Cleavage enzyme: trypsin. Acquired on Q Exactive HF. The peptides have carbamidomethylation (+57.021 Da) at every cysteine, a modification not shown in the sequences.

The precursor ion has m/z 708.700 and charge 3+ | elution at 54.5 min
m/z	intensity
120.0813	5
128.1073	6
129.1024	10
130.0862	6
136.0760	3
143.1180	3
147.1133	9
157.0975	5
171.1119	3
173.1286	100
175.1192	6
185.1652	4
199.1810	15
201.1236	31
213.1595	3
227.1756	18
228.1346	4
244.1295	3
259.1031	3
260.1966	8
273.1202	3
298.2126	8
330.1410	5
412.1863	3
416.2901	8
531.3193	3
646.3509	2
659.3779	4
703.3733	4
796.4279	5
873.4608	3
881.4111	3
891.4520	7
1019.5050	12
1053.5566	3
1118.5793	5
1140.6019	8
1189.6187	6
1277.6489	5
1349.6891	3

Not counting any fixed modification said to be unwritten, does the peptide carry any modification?
No modifications to list.

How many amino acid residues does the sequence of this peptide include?
Its length is 21 residues.

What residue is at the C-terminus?
K = lysine.

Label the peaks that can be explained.
Imm-F = 120.08 | y1-H2O = 129.10 | y1-NH3 = 130.09 | int GI-CO = 143.12 | y1 = 147.11 | int VG = 157.10 | int GI = 171.11 | a2 = 173.13 | int IV-CO = 185.17 | b2 = 201.12 | int IV = 213.16 | int VGS = 244.13 | int GSN = 259.10 | y2 = 260.20 | int SNA = 273.12 | int GSNA = 330.14 | y4 = 416.29 | y5 = 531.32 | y6 = 659.38 | y7 = 796.43 | y10 = 1053.56 | y11 = 1140.60 | y12 = 1277.65

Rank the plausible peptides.
SIVGSNAFAHSSGIHQDGVLK
Reliability: very strong
Probably mixed in: LIAVGASTGGTEAIR (2+, m/z 708.40): y1 = 175.12 | b2 = 227.18 | b3 = 298.21 | y6 = 646.35 | y7 = 703.37 | y9 = 891.45 | y12 = 1118.58 | y13 = 1189.62